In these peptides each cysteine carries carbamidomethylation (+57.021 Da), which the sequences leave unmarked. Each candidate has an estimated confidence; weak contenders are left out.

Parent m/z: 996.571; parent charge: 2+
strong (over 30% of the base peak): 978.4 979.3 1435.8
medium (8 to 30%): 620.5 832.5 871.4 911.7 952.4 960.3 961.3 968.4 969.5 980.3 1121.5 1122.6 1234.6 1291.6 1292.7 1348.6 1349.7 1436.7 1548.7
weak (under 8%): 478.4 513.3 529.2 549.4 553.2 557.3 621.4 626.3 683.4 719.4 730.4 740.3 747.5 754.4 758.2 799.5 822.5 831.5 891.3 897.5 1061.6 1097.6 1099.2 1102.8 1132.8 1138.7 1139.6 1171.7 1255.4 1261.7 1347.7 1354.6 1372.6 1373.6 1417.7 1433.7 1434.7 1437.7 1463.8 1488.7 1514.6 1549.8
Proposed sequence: IGCLLSGGLDSSLVAATLLK[Label:2H(4)]
Match confidence: 99%
Also possible: n/a
Calculated mass: 1991.1275 Da; Explained intensity: 48%; Backbone bonds with an ion: 13 of 19; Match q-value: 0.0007; Taxon: Homo sapiens; Neutral mass: 1991.127 Da; Order taken from the database: I1-G2, D10-S12, T17-K20
Identified fragments:
y4: 478.4
a5: 529.2
y5: 549.4
b5: 557.3
y6: 620.5
y6 M+1: 621.4
b6-H2O: 626.3
b7-H2O: 683.4
y7: 719.4
a8: 730.4
b8-H2O: 740.3
b8: 758.2
y17++: 831.5
y8: 832.5
b9: 871.4
y18++: 911.7
b10-H2O: 968.4
y11: 1121.5
y11 M+1: 1122.6
y12: 1234.6
b13-H2O: 1255.4
y13: 1291.6
y13 M+1: 1292.7
y14: 1348.6
y14 M+1: 1349.7
b14-H2O: 1354.6
b14: 1372.6
b14 M+1: 1373.6
y15-H2O: 1417.7
y15: 1435.8
y15 M+1: 1436.7
b16: 1514.6
y16: 1548.7
y16 M+1: 1549.8

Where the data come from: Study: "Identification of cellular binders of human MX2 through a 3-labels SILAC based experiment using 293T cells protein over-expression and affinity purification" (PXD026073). The sample comes from Homo sapiens. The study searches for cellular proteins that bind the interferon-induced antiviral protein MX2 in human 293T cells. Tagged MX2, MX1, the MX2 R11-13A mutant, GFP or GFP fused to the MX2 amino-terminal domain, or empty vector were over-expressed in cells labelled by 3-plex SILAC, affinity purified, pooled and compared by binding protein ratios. Conditions of this sample: strain: 293T; material: cell lysate; extract: streptavidin affinity purification. The protein sample was treated with trypsin for digestion. What were the spectra measured on? LTQ Orbitrap Velos. Fragment masses are of low resolution, good to about 0.5 m/z.